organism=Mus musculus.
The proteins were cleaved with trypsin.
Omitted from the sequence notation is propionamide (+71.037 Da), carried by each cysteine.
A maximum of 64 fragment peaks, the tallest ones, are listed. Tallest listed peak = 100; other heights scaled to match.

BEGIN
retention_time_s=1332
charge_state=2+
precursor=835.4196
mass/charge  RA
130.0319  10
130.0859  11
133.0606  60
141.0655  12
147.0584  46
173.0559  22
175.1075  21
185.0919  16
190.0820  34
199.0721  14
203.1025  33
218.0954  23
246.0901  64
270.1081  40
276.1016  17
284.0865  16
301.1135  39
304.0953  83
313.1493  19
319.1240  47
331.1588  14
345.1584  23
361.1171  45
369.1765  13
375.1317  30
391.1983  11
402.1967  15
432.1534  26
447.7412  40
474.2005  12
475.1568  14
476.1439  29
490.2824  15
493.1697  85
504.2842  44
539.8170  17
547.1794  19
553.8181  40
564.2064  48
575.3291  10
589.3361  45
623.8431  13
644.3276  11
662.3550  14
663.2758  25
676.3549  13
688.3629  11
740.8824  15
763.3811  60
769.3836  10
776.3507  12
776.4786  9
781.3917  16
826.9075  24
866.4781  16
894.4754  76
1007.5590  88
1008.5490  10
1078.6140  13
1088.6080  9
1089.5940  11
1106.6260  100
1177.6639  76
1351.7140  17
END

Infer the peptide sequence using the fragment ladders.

From precursor m/z 835.4196 and charge 2+, the neutral mass comes to 1668.825 Da.

y ions, from the C-terminus, starting at water plus a proton (19.018):
y1 133.0606: +114.0428 = N
y2 190.0820: +57.0214 = G
y3 319.1240: +129.0420 = E
y4 493.1697: +174.0457 = C(+71.04)
y5 564.2064: +71.0367 = A
y6 663.2758: +99.0694 = V
y7 776.3507: +113.0749 = L/I
How far from the last y ion to MH+? 893.48 = an unassigned stretch

Stepping through the b ions from the N-terminus, beginning from a proton (1.007):
b2 203.1025: +202.0952 = possibly A + M, or T + T (order not shown)
b3 331.1588: +128.0563 = Q
b4 402.1967: +71.0379 = A
b6 644.3276: +242.1309 = possibly E + L/I, or K + N (order not shown)
b7 781.3917: +137.0641 = H
b8 894.4754: +113.0837 = L/I
b9 1007.5590: +113.0836 = L/I
b10 1106.6260: +99.0670 = V
b11 1177.6639: +71.0379 = A
b12 1351.7140: +174.0501 = C(+71.04)
Subtracting water and the last b ion from MH+: 300.11 = possibly H + Y, or N + W (order not shown)

Partial sequence: (202.0952 Da)QA(242.1309 Da)HLLVACEGN. Each L may be isoleucine.

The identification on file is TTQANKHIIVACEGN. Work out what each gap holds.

Gap 202.0952 -> TT (202.095)
Gap 242.1309 -> NK (242.138)
Its calculated mass is 1668.825 Da, and the precursor gives 1668.825.

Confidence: 99%
Matched peaks:
m/z 1106.6260: b10+
m/z 1007.5590: b9+
m/z 493.1697: y4+
m/z 304.0953: int(CE)
m/z 894.4754: b8+
m/z 1177.6639: b11+
m/z 246.0901: int(AC)
m/z 763.3811: b7-H2O+
m/z 133.0606: y1+
m/z 564.2064: y5+
m/z 319.1240: y3+
m/z 589.3361: b11++
m/z 361.1171: int(CEG)
m/z 504.2842: b9++
m/z 553.8181: b10++
m/z 447.7412: b8++
m/z 301.1135: y3-H2O+
m/z 190.0820: y2+
m/z 203.1025: b2+
m/z 375.1317: int(ACE)
m/z 476.1439: y4-NH3+
m/z 432.1534: int(ACEG)
m/z 663.2758: y6+
m/z 826.9075: prec-NH3++
m/z 345.1584: int(VAC)
m/z 218.0954: int(AC-CO)
m/z 173.0559: y2-NH3+
m/z 175.1075: a2+
m/z 313.1493: b3-H2O+
m/z 547.1794: y5-NH3+
m/z 1351.7140: b12+
m/z 276.1016: int(CE-CO)
m/z 781.3917: b7+
m/z 185.0919: b2-H2O+
m/z 866.4781: a8+
m/z 402.1967: b4+
m/z 740.8824: b13++
m/z 331.1588: b3+
m/z 475.1568: y4-H2O+
m/z 676.3549: b12++
m/z 776.3507: y7+
m/z 474.2005: int(VACE)
m/z 391.1983: b7++
m/z 644.3276: b6+
m/z 1089.5940: b10-NH3+
m/z 769.3836: b14++
m/z 1088.6080: b10-H2O+